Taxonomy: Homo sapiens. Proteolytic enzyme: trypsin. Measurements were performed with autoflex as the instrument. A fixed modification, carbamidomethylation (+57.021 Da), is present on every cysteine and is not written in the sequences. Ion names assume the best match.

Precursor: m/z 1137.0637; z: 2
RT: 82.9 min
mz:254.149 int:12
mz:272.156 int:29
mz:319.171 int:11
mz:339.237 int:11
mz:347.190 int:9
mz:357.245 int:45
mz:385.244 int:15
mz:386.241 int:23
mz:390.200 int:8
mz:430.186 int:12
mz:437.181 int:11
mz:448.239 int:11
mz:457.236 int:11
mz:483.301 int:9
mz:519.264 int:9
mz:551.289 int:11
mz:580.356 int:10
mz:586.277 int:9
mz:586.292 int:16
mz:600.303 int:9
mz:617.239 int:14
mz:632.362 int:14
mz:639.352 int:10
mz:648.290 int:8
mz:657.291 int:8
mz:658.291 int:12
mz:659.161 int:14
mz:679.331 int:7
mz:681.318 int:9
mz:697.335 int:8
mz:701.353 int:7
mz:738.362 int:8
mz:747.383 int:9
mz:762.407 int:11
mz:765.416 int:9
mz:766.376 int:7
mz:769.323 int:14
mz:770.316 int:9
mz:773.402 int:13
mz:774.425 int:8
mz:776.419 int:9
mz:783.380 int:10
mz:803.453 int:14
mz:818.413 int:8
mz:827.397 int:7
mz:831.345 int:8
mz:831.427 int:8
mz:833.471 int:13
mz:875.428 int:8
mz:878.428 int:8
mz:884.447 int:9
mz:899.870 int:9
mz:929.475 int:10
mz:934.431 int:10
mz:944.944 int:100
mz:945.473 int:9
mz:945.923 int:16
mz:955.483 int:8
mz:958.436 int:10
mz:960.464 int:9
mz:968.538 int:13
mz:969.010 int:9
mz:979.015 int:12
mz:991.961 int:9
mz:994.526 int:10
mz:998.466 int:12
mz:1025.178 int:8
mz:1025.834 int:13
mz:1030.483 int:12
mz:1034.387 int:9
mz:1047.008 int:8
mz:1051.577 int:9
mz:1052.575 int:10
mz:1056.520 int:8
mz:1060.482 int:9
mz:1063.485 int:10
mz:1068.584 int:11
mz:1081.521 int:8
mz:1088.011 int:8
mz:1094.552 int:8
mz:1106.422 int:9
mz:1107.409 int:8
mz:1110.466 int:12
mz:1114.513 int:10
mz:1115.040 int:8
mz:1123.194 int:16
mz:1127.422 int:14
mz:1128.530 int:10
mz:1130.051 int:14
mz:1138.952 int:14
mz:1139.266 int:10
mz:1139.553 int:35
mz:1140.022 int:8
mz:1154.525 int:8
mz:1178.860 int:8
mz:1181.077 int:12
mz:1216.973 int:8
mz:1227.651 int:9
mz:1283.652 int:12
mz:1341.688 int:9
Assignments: {"b3-H2O+": 254.15, "b3+": 272.16, "y3+": 347.19, "b4+": 385.24, "y4+": 448.24, "y6+": 632.36, "y7+": 747.38, "y8+": 818.41, "y17++": 944.94, "y10+": 1094.55, "prec-NH3++": 1128.53}
Proposed peptide: LTGIPAGYCFVEFADLATAEK
Confidence: 0.90
Formula: C104H157N23O32S; Calculated monoisotopic mass: 2272.1086 Da; Cleavages seen: 8 of 20; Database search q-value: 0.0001; Protein match: tRNA selenocysteine 1-associated protein 1 (TRNAU1AP, Q9NX07); Observed mass: 2272.113 Da; Residues whose order the peaks leave open: L1-G3, P5-V11, E12-F13, L16-A17, A19-K21